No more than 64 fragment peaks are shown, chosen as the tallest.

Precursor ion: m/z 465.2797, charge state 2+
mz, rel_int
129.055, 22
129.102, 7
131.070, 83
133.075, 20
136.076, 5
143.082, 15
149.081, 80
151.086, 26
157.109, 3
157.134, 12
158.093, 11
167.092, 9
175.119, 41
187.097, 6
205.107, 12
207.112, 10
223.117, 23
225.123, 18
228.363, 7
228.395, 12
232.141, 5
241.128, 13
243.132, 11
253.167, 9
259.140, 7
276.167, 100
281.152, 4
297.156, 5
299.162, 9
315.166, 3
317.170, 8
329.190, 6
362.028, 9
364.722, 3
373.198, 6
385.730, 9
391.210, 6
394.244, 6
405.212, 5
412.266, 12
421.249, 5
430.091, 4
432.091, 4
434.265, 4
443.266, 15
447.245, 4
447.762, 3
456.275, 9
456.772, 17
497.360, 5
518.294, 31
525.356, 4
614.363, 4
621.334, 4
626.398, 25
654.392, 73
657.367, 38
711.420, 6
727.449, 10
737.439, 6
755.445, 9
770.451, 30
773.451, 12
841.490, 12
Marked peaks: {"y1": 175.119, "y3": 405.212, "y4": 518.294, "y7": 773.451, "b4": 412.266, "b5": 525.356, "b6": 626.398, "b7": 755.445, "y1-H2O": 157.109, "y1-NH3": 158.093, "b7-H2O": 737.439, "a7": 727.449, "parent-H2O(2+)": 456.275, "parent-NH3(2+)": 456.772}
Plausible peptides:
#1 RAALLTER: high
Formula: C39H72N14O12; Monoisotopic mass: 928.5454 Da; Bond coverage: 5 of 7; Measured neutral mass: 928.545 Da; Termini: one end was not made by the enzyme; Order taken from the database: A2-L4

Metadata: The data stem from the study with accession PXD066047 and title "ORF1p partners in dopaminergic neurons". Species listed for the study: Homo sapiens and Mus musculus. Sample conditions: material: differentiated dopaminergic neurons. Protease: trypsin. The measurements used Orbitrap Exploris 480 as the mass spectrometer and HCD for fragmentation.